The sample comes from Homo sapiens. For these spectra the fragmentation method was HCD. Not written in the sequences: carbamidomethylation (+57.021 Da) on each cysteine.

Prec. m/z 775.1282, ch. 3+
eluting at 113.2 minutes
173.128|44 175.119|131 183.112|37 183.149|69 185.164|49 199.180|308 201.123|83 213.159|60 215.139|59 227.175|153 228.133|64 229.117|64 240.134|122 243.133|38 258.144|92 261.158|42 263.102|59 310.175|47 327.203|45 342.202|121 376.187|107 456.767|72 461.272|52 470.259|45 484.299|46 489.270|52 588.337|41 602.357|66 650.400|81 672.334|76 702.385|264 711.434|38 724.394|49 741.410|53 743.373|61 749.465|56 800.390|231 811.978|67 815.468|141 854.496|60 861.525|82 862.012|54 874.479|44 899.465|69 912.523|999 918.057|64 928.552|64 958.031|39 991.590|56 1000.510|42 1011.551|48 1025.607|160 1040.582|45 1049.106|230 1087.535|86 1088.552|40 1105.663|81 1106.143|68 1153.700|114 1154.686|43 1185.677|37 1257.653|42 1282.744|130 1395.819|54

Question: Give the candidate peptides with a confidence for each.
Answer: ILDFLVNLLEKLPIGTQQIR, probability 0.99

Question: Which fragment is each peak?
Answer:
- 912.523: y8
- 199.180: a2
- 702.385: y6
- 1049.106: y18(2+)
- 1025.607: y9
- 227.175: b2
- 815.468: b7
- 175.119: y1
- 1282.744: y11
- 240.134: EK-H2O internal
- 342.202: b3
- 1153.700: y10
- 376.187: LDF internal
- 258.144: EK internal
- 201.123: LD-CO internal
- 861.525: y15(2+)
- 456.767: y8(2+)
- 811.978: y14(2+)
- 602.357: b5
- 228.133: NL internal
- 928.552: b8
- 918.057: y16(2+)
- 229.117: LD internal
- 213.159: LV internal
- 215.139: LE-CO internal
- 263.102: DF internal
- 991.590: y17(2+)
- 1395.819: y12
- 461.272: a4
- 489.270: b4
- 185.164: LV-CO internal
- 327.203: LVN internal
- 1040.582: y18-NH3(2+)
- 470.259: NLLE internal
- 261.158: FL internal
- 243.133: LE internal

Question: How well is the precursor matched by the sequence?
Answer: We calculate m/z 775.1298, so the error is -2.0 ppm.

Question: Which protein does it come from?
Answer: Collagen alpha-3(VI) chain (COL6A3, P12111), residues 261 to 280.

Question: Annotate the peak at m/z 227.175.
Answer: It is b2 at m/z 227.175: the first 2 residues (IL), charge 1+.

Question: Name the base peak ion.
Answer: At m/z 912.523 the ion is y8, which denotes the last 8 residues (PIGTQQIR), charge 1+.